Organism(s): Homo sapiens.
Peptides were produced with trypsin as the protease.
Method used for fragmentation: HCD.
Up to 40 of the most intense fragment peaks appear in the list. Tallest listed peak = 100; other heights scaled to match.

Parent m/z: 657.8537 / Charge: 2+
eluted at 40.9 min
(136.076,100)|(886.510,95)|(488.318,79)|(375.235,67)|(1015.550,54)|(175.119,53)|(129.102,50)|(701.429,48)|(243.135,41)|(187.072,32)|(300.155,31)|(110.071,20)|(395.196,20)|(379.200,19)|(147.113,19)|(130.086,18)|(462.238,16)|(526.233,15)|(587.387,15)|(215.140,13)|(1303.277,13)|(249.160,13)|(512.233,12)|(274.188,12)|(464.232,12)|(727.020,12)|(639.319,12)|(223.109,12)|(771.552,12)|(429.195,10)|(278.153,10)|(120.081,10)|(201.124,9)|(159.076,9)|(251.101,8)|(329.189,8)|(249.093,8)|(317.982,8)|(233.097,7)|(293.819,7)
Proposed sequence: GELQ[Deamidated]GQNVLTVR [99%]
Modified residues: deamidation on Q4 | Error: -0.8 ppm | Protein match: Spermatogenesis-associated protein 20 (SPATA20, Q8TB22) | Protein positions: 449-460 | Taxon: Homo sapiens | Observed mass: 1313.693 Da
Explained peaks:
(136.076,100) "?"|(886.510,95) "y8"|(488.318,79) "y4"|(375.235,67) "y3"|(1015.550,54) "y9"|(175.119,53) "y1"|(129.102,50) "?"|(701.429,48) "y6"|(243.135,41) "int EL"|(187.072,32) "b2"|(300.155,31) "b3"|(110.071,20) "?"|(395.196,20) "?"|(379.200,19) "?"|(147.113,19) "?"|(130.086,18) "?"|(462.238,16) "?"|(526.233,15) "?"|(587.387,15) "y5"|(215.140,13) "int LT"|(1303.277,13) "?"|(249.160,13) "?"|(512.233,12) "?"|(274.188,12) "y2"|(464.232,12) "?"|(727.020,12) "?"|(639.319,12) "?"|(223.109,12) "?"|(771.552,12) "?"|(429.195,10) "b4"|(278.153,10) "?"|(120.081,10) "?"|(201.124,9) "int TV"|(159.076,9) "a2"|(251.101,8) "?"|(329.189,8) "?"|(249.093,8) "?"|(317.982,8) "?"|(233.097,7) "?"|(293.819,7) "?"